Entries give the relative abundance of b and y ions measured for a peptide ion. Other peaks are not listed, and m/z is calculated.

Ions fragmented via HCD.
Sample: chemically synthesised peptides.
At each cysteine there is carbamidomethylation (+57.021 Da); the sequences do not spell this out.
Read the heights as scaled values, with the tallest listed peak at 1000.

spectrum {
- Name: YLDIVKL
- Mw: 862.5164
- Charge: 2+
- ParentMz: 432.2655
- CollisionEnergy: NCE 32
132.102: 70 = y1
260.197: 1000 = y2
277.155: 220 = b2
359.265: 340 = y3
392.182: 300 = b3
472.349: 110 = y4
587.376: 570 = y5
700.460: 250 = y6
}

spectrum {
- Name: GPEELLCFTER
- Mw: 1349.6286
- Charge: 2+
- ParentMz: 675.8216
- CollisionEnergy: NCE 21
155.081: 140 = b2
175.119: 100 = y1
284.124: 250 = b3
304.162: 120 = y2
405.209: 200 = y3
413.167: 290 = b4
526.251: 470 = b5
552.278: 310 = y4
598.784: 30 = y9^2
639.335: 450 = b6
647.311: 120 = y10^2
712.308: 1000 = y5
799.365: 120 = b7
825.392: 940 = y6
938.476: 380 = y7
946.434: 70 = b8
1047.482: 50 = b9
1067.519: 270 = y8
1176.524: 40 = b10
1196.562: 110 = y9
}

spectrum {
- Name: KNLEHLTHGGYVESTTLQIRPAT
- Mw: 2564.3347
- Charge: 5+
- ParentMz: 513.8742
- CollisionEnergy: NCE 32
120.066: 140 = y1
191.103: 10 = y2
243.145: 10 = b2
279.174: 10 = y5^2
288.155: 100 = y3
311.669: 20 = b5^2
343.203: 50 = y6^2
356.229: 20 = b3
363.193: 30 = b10^3
399.745: 30 = y7^2
417.547: 70 = b11^3
444.257: 310 = y4
450.570: 50 = b12^3
485.272: 30 = b4
487.264: 60 = b8^2
493.584: 240 = b13^3
515.775: 30 = b9^2
522.595: 70 = b14^3
544.286: 220 = b10^2
557.341: 770 = y5
622.331: 30 = b5
625.817: 680 = b11^2
675.352: 680 = b12^2
685.399: 1000 = y6
735.415: 30 = b6
739.873: 560 = b13^2
783.389: 150 = b14^2
798.483: 170 = y7
833.913: 50 = b15^2
836.462: 40 = b7
899.531: 30 = y8
}

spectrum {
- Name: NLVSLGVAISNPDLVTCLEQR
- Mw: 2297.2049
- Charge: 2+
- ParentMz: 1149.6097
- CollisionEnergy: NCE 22
175.119: 50 = y1
303.178: 50 = y2
327.203: 70 = b3
432.220: 70 = y3
584.340: 80 = b6
683.409: 290 = b7
705.335: 50 = y5
754.446: 330 = b8
806.383: 390 = y6
867.530: 460 = b9
905.451: 150 = y7
942.996: 130 = y17^2
954.562: 250 = b10
986.512: 230 = y18^2
1018.535: 60 = y8
1068.605: 260 = b11
1133.562: 50 = y9
1230.615: 1000 = y10
1344.658: 540 = y11
1431.690: 940 = y12
1492.837: 160 = b15
1544.774: 390 = y13
1615.811: 530 = y14
1771.901: 260 = y16
}

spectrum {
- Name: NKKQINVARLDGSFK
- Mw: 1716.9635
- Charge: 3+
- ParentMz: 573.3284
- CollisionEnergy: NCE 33
147.113: 362 = y1
186.124: 17 = b3^2
243.145: 172 = b2
294.181: 103 = y2
371.240: 52 = b3
381.213: 17 = y3
438.235: 207 = y4
496.780: 17 = y9^2
499.299: 34 = b4
553.262: 34 = y5
553.801: 86 = y10^2
610.343: 224 = y11^2
612.383: 17 = b5
640.875: 69 = b11^2
669.386: 52 = b12^2
674.373: 638 = y12^2
712.902: 155 = b13^2
738.420: 1000 = y13^2
786.436: 138 = b14^2
802.468: 34 = y14^2
822.447: 17 = y7
893.484: 52 = y8
992.552: 17 = y9
1106.595: 52 = y10
1219.679: 52 = y11
1347.738: 17 = y12
}

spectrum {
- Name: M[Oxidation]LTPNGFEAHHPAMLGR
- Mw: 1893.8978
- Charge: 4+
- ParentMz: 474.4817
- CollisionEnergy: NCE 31
175.119: 60 = y1
232.140: 60 = y2
261.127: 210 = b2
322.681: 240 = y6^2
330.508: 20 = y9^3
345.224: 100 = y3
362.174: 120 = b3
391.211: 180 = y7^2
422.545: 40 = y11^3
441.552: 30 = y12^3
459.227: 20 = b4
459.740: 140 = y8^2
473.887: 10 = b13^3
476.265: 240 = y4
479.567: 10 = y13^3
495.259: 140 = y9^2
511.918: 120 = y14^3
545.600: 40 = y15^3
547.302: 160 = y5
559.780: 280 = y10^2
630.292: 90 = b6
633.314: 80 = y11^2
644.355: 1000 = y6
661.825: 170 = y12^2
710.327: 40 = b13^2
718.846: 110 = y13^2
767.373: 40 = y14^2
781.414: 230 = y7
918.473: 30 = y8
989.510: 10 = y9
}